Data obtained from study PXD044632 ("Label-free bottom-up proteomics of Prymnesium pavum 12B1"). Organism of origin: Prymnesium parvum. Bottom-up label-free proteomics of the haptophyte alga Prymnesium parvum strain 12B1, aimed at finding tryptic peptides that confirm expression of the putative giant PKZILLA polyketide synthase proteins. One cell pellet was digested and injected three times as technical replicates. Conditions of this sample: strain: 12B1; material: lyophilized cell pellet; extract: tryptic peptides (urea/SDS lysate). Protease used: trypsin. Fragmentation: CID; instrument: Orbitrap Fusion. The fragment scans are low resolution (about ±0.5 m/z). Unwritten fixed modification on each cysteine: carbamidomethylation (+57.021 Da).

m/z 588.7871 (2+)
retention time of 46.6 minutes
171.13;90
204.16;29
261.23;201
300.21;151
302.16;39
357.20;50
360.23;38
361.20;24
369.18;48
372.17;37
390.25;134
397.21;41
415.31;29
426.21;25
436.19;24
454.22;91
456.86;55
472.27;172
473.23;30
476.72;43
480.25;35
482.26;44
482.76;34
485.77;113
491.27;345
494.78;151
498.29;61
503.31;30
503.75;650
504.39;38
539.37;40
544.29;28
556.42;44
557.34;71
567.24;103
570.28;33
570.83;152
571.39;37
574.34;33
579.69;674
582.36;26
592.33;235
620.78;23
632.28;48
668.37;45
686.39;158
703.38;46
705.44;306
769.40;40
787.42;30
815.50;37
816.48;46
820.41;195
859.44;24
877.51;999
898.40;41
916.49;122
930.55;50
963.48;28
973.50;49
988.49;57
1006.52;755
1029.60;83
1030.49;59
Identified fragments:
171.13,b2
204.16,y2
261.23,y3
300.21,b3
357.20,b4
372.17,y4-H2O
390.25,y4
454.22,b5-H2O
472.27,b5
491.27,y5
494.78,y10-H2O²⁺
503.75,y10²⁺
557.34,a6
567.24,b6-H2O
574.34,y6-H2O
579.69,p-H2O²⁺
592.33,y6
668.37,b7-H2O
686.39,b7
705.44,y7
769.40,b8-H2O
787.42,b8
820.41,y8
859.44,y9-H2O
877.51,y9
898.40,b9-H2O
916.49,b9
973.50,b10
988.49,y10-H2O
1006.52,y10
1030.49,b11
Likeliest peptide: GIEGDLTTEGGK
Posterior probability: 0.99
Modifications: none
Theoretical neutral mass: 1175.5670 Da
Precursor error: -6.2 ppm
Cleavages seen: 10 of 11
Precursor neutral mass: 1175.560 Da
Termini: one end was not made by the enzyme